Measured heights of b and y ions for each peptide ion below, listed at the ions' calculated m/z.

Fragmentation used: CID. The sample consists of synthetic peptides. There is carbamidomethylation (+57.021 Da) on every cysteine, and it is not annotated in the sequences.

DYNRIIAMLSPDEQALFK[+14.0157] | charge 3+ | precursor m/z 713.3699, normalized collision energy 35
[308.20,6.0] y(2), [310.69,2.0] y(5)²⁺, [375.21,1.0] y(6)²⁺,
[421.28,3.0] y(3), [423.73,3.0] b(7)²⁺, [432.73,6.0] y(7)²⁺,
[481.25,79.0] y(8)²⁺, [489.25,20.0] b(8)²⁺, [492.32,3.0] y(4),
[524.77,30.0] y(9)²⁺, [545.79,56.0] b(9)²⁺, [549.24,5.0] b(4),
[581.31,13.0] y(10)²⁺, [589.31,100.0] b(10)²⁺, [620.38,5.0] y(5),
[637.83,5.0] b(11)²⁺, [646.83,15.0] y(11)²⁺, [662.33,9.0] b(5),
[682.35,16.0] y(12)²⁺, [695.35,29.0] b(12)²⁺, [738.89,1.0] y(13)²⁺,
[749.42,3.0] y(6), [759.87,4.0] b(13)²⁺, [775.41,10.0] b(6),
[795.43,1.0] y(14)²⁺, [823.90,2.0] b(14)²⁺, [846.45,10.0] b(7),
[859.41,5.0] b(15)²⁺, [864.45,9.0] y(7), [873.48,11.0] y(15)²⁺,
[915.96,11.0] b(16)²⁺, [930.51,3.0] y(16)²⁺, [961.50,86.0] y(8),
[977.49,26.0] b(8), [989.49,11.0] b(17)²⁺, [1012.04,2.0] y(17)²⁺,
[1048.53,42.0] y(9), [1090.57,14.0] b(9), [1161.61,4.0] y(10),
[1177.60,17.0] b(10)

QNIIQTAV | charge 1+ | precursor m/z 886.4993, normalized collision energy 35
[356.19,9.0] b(3), [418.23,10.0] y(4), [469.28,14.0] b(4),
[531.31,8.0] y(5), [597.34,20.0] b(5), [644.40,2.0] y(6),
[698.38,25.0] b(6), [758.44,2.0] y(7), [769.42,100.0] b(7)

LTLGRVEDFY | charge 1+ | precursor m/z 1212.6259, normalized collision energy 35
[541.35,4.0] b(5), [640.41,2.0] b(6), [769.46,11.0] b(7),
[884.48,100.0] b(8), [998.49,2.0] y(8), [1031.55,9.0] b(9)

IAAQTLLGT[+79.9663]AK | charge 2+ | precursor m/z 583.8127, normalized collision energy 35
[185.13,34.0] b(2), [218.15,11.0] y(2), [256.17,16.0] b(3),
[341.68,3.0] y(6)²⁺, [384.22,22.0] b(4), [392.20,7.0] y(7)²⁺,
[399.16,39.0] y(3), [456.19,96.0] y(4), [485.27,17.0] b(5),
[491.75,78.0] y(9)²⁺, [527.27,18.0] y(10)²⁺, [569.27,86.0] y(5),
[598.36,28.0] b(6), [682.35,33.0] y(6), [711.44,39.0] b(7),
[768.46,26.0] b(8), [783.40,84.0] y(7), [911.46,14.0] y(8),
[949.48,1.0] b(9), [982.50,100.0] y(9), [1020.51,9.0] b(10),
[1053.53,15.0] y(10)

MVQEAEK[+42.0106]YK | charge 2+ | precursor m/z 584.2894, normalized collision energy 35
[231.12,22.0] b(2), [310.18,13.0] y(2), [340.68,3.0] y(5)²⁺,
[359.17,25.0] b(3), [469.23,100.0] y(7)²⁺, [480.28,24.0] y(3),
[488.22,19.0] b(4), [518.77,14.0] y(8)²⁺, [559.25,21.0] b(5),
[609.32,39.0] y(4), [680.36,45.0] y(5), [688.30,10.0] b(6),
[809.40,71.0] y(6), [858.40,13.0] b(7), [937.46,95.0] y(7),
[1021.47,20.0] b(8), [1036.53,7.0] y(8)

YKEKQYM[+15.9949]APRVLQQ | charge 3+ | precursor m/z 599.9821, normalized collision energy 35
[275.14,1.0] y(2), [292.17,2.0] b(2), [370.72,1.0] y(6)²⁺,
[421.21,2.0] b(3), [494.23,2.0] b(7)²⁺, [529.75,7.0] b(8)²⁺,
[549.30,2.0] b(4), [561.29,1.0] y(9)²⁺, [578.28,7.0] b(9)²⁺,
[656.33,1.0] b(10)²⁺, [689.37,3.0] y(11)²⁺, [705.86,4.0] b(11)²⁺,
[740.44,6.0] y(6), [753.89,20.0] y(12)²⁺, [762.41,23.0] b(12)²⁺,
[811.48,3.0] y(7), [817.94,4.0] y(13)²⁺, [826.43,100.0] b(13)²⁺

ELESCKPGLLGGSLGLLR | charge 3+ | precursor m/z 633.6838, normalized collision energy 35
[243.13,4.0] b(2), [286.20,2.0] y(5)²⁺, [288.20,7.0] y(2),
[329.72,2.0] y(6)²⁺, [358.23,2.0] y(7)²⁺, [372.18,5.0] b(3),
[386.74,6.0] y(8)²⁺, [401.29,11.0] y(3), [443.28,16.0] y(9)²⁺,
[458.31,98.0] y(4), [459.21,26.0] b(4), [499.82,3.0] y(10)²⁺,
[507.75,2.0] b(9)²⁺, [528.33,2.0] y(11)²⁺, [564.29,12.0] b(10)²⁺,
[571.39,22.0] y(5), [576.86,16.0] y(12)²⁺, [592.80,5.0] b(11)²⁺,
[619.24,6.0] b(5), [621.31,2.0] b(12)²⁺, [640.91,14.0] y(13)²⁺,
[658.42,11.0] y(6), [664.83,5.0] b(13)²⁺, [715.45,34.0] y(7),
[720.92,32.0] y(14)²⁺, [747.33,2.0] b(6), [749.88,2.0] b(15)²⁺,
[764.44,69.0] y(15)²⁺, [772.47,100.0] y(8), [806.42,3.0] b(16)²⁺,
[828.96,65.0] y(16)²⁺, [862.97,4.0] b(17)²⁺, [885.55,13.0] y(9),
[998.64,7.0] y(10), [1014.49,3.0] b(9), [1152.71,1.0] y(12)

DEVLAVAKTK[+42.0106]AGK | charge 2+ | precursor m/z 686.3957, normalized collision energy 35
[204.13,2.0] y(2), [245.08,29.0] b(2), [275.17,7.0] y(3),
[344.15,41.0] b(3), [373.23,2.0] y(7)²⁺, [413.74,2.0] b(8)²⁺,
[422.77,4.0] y(8)²⁺, [445.28,10.0] y(4), [457.23,17.0] b(4),
[458.28,13.0] y(9)²⁺, [514.83,39.0] y(10)²⁺, [528.27,36.0] b(5),
[546.32,36.0] y(5), [564.36,43.0] y(11)²⁺, [584.83,2.0] b(11)²⁺,
[627.33,19.0] b(6), [628.88,23.0] y(12)²⁺, [674.42,39.0] y(6),
[698.37,7.0] b(7), [745.46,100.0] y(7), [826.47,6.0] b(8),
[844.53,76.0] y(8), [915.56,81.0] y(9), [927.51,7.0] b(9),
[1028.65,35.0] y(10), [1097.62,8.0] b(10), [1127.71,3.0] y(11),
[1168.66,10.0] b(11), [1225.68,5.0] b(12)

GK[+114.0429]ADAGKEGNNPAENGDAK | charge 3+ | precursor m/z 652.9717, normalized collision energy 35
[218.15,19.0] y(2), [243.62,3.0] b(4)²⁺, [252.62,6.0] y(5)²⁺,
[300.17,24.0] b(2), [352.66,4.0] y(7)²⁺, [371.20,21.0] b(3),
[371.70,5.0] b(7)²⁺, [390.20,7.0] y(4), [401.19,32.0] y(8)²⁺,
[458.21,4.0] y(9)²⁺, [464.73,2.0] b(9)²⁺, [486.23,16.0] b(4),
[504.24,16.0] y(5), [515.23,2.0] y(10)²⁺, [521.75,16.0] b(10)²⁺,
[543.74,5.0] y(11)²⁺, [557.27,21.0] b(5), [578.77,65.0] b(11)²⁺,
[608.27,2.0] y(12)²⁺, [614.29,3.0] b(6), [627.30,7.0] b(12)²⁺,
[633.28,13.0] y(6), [662.82,3.0] b(13)²⁺, [672.31,3.0] y(13)²⁺,
[700.82,37.0] y(14)²⁺, [704.32,13.0] y(7), [727.34,18.0] b(14)²⁺,
[736.34,38.0] y(15)²⁺, [742.38,5.0] b(7), [784.36,11.0] b(15)²⁺,
[793.86,90.0] y(16)²⁺, [801.37,92.0] y(8), [812.87,3.0] b(16)²⁺,
[829.37,100.0] y(17)²⁺, [870.38,42.0] b(17)²⁺, [871.43,39.0] b(8),
[905.90,7.0] b(18)²⁺, [915.42,9.0] y(9), [928.45,3.0] b(9),
[1029.46,1.0] y(10), [1042.49,4.0] b(10), [1086.48,3.0] y(11),
[1156.53,10.0] b(11), [1215.52,3.0] y(12)

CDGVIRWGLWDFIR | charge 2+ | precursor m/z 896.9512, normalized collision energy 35
[333.09,1.0] b(3), [432.15,1.0] b(4), [435.27,20.0] y(3),
[550.30,2.0] y(4), [701.34,3.0] b(6), [736.38,2.0] y(5),
[753.35,2.0] b(12)²⁺, [759.42,100.0] y(12)²⁺, [849.46,3.0] y(6),
[906.48,4.0] y(7), [1057.52,1.0] b(9), [1092.56,6.0] y(8),
[1243.60,1.0] b(10), [1358.63,20.0] b(11), [1618.78,2.0] b(13)

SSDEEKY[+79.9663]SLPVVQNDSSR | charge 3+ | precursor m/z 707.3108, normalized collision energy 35
[262.15,2.0] y(2), [349.18,6.0] y(3), [353.66,2.0] y(6)²⁺,
[403.19,5.0] y(7)²⁺, [464.21,6.0] y(4), [501.25,100.0] y(9)²⁺,
[503.67,3.0] b(8)²⁺, [548.18,3.0] b(5), [557.80,3.0] y(10)²⁺,
[560.22,12.0] b(9)²⁺, [578.25,22.0] y(5), [601.31,2.0] y(11)²⁺,
[608.74,8.0] b(10)²⁺, [658.28,21.0] b(11)²⁺, [676.28,5.0] b(6),
[722.83,1.0] y(12)²⁺, [771.84,7.0] b(13)²⁺, [786.87,1.0] y(13)²⁺,
[805.38,25.0] y(7), [828.86,6.0] b(14)²⁺, [851.40,3.0] y(14)²⁺,
[886.37,6.0] b(15)²⁺, [904.45,4.0] y(8), [915.92,1.0] y(15)²⁺,
[929.89,6.0] b(16)²⁺, [973.41,3.0] b(17)²⁺, [1001.50,35.0] y(9),
[1006.34,7.0] b(8), [1119.42,58.0] b(9), [1315.55,4.0] b(11),
[1414.61,1.0] b(12)

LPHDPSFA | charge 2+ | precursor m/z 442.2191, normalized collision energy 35
[211.14,2.0] b(2), [237.12,49.0] y(2), [324.16,4.0] y(3),
[348.20,9.0] b(3), [385.68,11.0] y(7)²⁺, [397.70,100.0] b(7)²⁺,
[421.21,68.0] y(4), [463.23,64.0] b(4), [536.24,6.0] y(5),
[560.28,3.0] b(5), [647.31,61.0] b(6), [673.29,5.0] y(6),
[770.35,8.0] y(7), [794.38,56.0] b(7)

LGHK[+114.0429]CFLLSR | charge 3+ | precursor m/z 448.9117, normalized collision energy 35
[171.11,1.0] b(2), [175.12,4.0] y(1), [244.66,10.0] y(4)²⁺,
[262.15,22.0] y(2), [275.66,2.0] b(4)²⁺, [308.17,12.0] b(3),
[318.20,14.0] y(5)²⁺, [355.67,15.0] b(5)²⁺, [375.24,100.0] y(3),
[398.21,8.0] y(6)²⁺, [429.21,51.0] b(6)²⁺, [485.75,52.0] b(7)²⁺,
[488.32,47.0] y(4), [519.28,21.0] y(7)²⁺, [542.29,11.0] b(8)²⁺,
[550.31,7.0] b(4), [585.81,3.0] b(9)²⁺, [587.81,11.0] y(8)²⁺,
[616.32,35.0] y(9)²⁺, [635.39,22.0] y(5), [710.34,4.0] b(5),
[795.42,2.0] y(6), [857.41,5.0] b(6), [970.49,1.0] b(7)

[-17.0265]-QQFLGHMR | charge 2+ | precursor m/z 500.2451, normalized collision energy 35
[175.12,14.0] y(1), [240.10,19.0] b(2), [250.62,3.0] y(4)²⁺,
[306.16,31.0] y(2), [307.17,8.0] y(5)²⁺, [347.67,2.0] b(6)²⁺,
[380.70,36.0] y(6)²⁺, [387.17,100.0] b(3), [413.19,1.0] b(7)²⁺,
[443.22,30.0] y(3), [444.73,7.0] y(7)²⁺, [557.27,5.0] b(5),
[613.32,32.0] y(5), [694.33,21.0] b(6), [760.39,13.0] y(6),
[825.37,9.0] b(7)